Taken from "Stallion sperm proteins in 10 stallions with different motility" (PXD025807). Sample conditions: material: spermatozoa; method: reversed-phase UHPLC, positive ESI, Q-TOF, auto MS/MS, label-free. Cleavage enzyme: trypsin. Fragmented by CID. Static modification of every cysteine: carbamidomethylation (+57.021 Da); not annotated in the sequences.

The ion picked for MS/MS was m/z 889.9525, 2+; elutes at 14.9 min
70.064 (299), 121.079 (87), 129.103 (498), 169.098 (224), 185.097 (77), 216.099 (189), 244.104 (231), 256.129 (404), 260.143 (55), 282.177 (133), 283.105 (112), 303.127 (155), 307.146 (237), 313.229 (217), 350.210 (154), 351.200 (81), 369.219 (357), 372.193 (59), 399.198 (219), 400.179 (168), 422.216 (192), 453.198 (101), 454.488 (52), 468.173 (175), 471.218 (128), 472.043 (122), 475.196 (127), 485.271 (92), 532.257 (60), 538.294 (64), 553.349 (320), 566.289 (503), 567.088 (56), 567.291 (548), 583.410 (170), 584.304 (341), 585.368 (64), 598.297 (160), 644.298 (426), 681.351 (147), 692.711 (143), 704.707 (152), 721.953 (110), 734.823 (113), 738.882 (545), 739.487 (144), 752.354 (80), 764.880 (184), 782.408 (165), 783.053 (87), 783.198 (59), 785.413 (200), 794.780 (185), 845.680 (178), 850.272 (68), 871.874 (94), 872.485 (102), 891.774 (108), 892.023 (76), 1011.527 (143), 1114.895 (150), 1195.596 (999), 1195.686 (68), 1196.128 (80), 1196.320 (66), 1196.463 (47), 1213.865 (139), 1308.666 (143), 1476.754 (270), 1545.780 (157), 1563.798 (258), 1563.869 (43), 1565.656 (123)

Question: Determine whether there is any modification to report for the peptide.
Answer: None to report.

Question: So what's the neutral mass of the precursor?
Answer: Using (m/z − 1.00728) × 2, the mass is 1777.890 Da.

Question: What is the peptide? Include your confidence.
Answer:
1. SQSPALPSPEAQTGPSPK - 99%

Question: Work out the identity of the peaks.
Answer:
mz,ion
70.064,imm(P)
129.103,y1-H2O
216.099,b2
256.129,internal SPA
303.127,b3
400.179,b4
471.218,b5
485.271,y5
566.289,b6-H2O
584.304,b6
598.297,y12^2
681.351,b7
738.882,y15^2
782.408,y16^2
785.413,y8
1011.527,y10
1195.596,y12
1308.666,y13
1476.754,y15
1545.780,y16-H2O
1563.798,y16

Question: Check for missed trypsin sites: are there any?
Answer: Zero.

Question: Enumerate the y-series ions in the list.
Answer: y5, y8, y10, y12, y13, y15 and y16.